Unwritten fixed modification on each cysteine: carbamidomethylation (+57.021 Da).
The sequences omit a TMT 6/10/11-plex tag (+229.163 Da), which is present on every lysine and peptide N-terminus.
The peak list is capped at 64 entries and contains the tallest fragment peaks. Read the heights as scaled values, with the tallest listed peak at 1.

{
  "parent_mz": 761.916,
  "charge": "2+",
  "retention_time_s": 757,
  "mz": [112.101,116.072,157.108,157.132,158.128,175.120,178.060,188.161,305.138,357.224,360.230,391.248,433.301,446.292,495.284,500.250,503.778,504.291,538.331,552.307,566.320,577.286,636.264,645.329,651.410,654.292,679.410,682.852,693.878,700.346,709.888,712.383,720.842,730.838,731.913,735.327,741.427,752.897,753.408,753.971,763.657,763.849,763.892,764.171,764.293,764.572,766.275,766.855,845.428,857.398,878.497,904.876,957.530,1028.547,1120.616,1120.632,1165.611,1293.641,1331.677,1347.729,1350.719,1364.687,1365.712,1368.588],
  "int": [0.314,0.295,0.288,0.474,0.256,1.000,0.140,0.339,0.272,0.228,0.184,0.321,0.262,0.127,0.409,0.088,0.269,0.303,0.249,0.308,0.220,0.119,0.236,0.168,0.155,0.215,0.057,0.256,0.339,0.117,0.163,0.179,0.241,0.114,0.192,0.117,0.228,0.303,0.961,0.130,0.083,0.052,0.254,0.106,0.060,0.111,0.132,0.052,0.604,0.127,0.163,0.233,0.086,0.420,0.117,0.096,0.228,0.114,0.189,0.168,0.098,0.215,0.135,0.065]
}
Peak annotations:
m/z 157.108: y1-H2O
m/z 175.120: y1
m/z 495.284: b2
m/z 500.250: y4-NH3
m/z 503.778: b7++
m/z 538.331: a3
m/z 566.320: b3
m/z 645.329: y5
m/z 651.410: a4
m/z 679.410: b4
m/z 753.408: precursor-NH3++
m/z 878.497: b6
m/z 1028.547: y9
m/z 1120.616: b8
m/z 1165.611: y10
m/z 1331.677: b10-NH3
Candidate: QHAIAQQNIDR (secure)
Modifications: only the fixed ones
Elemental formula: C61[13C]4H108N21[15N]O20
Theoretical neutral mass: 1521.8215 Da
Matched intensity: 34%
Protein match: Uncharacterized protein (HaLaN_17118, A0A699ZKD7)
Residues: 74-84
Precursor neutral mass: 1521.817 Da
Residues the ladder does not order: A5-Q6, I9-D10

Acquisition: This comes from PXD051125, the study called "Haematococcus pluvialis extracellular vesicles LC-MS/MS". Sample conditions: organism: Haematococcus pluvialis; material: extracellular vesicles from culture medium; treatment: high light (350 µmol/m2/s) and sodium acetate (45 mM) stress; extract: exosome protein extraction kit, tryptic peptides; method: TMT labelling, HPLC fractionation, LC-MS/MS. Protein cleavage by trypsin.